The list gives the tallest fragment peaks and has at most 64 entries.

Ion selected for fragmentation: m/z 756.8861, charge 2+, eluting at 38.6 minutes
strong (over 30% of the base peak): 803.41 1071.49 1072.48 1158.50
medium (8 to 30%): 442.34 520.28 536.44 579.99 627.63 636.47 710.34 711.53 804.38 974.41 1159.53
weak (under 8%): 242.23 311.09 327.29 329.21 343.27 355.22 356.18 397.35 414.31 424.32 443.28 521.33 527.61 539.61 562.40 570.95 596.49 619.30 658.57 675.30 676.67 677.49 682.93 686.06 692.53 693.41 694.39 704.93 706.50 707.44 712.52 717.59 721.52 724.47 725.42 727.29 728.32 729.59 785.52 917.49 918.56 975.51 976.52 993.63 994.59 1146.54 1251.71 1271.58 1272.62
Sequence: AAVLSPGNPSVEESR
Probability correct: 0.99
Other candidates: none close
Share of listed intensity explained: 78%
Cleavages seen: 10 of 14
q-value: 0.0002
Measured neutral mass: 1511.758 Da
Order taken from the database: A2-V3, P9-S10, S14-R15
Annotation: y4 520.28, y5 619.30, y7 803.41, y8 917.49, y9 974.41, y10 1071.49, y10^2+ 536.44, y11 1158.50, y11^2+ 579.99, y12 1271.58, y12^2+ 636.47, y14^2+ 721.52, b3 242.23, b4 355.22, b5 442.34, b8 710.34, b11 993.63, b13 1251.71, b5-H2O 424.32, b8-NH3 693.41, a4 327.29, a5 414.31, b5 isotope 443.28, b8-NH3 isotope 694.39, y7 isotope 804.38, y8 isotope 918.56, b11 isotope 994.59, y10 isotope 1072.48, y11 isotope 1159.53, y12 isotope 1272.62

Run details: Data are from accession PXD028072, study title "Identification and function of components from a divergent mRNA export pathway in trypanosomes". The sample was taken from Trypanosoma cruzi Dm28c. The sample: strain: Dm28c; genotype: wild type. Enzyme used for proteolysis: trypsin. Acquisition was done on LTQ Orbitrap XL ETD. The fragment scans are low resolution (about ±0.5 m/z).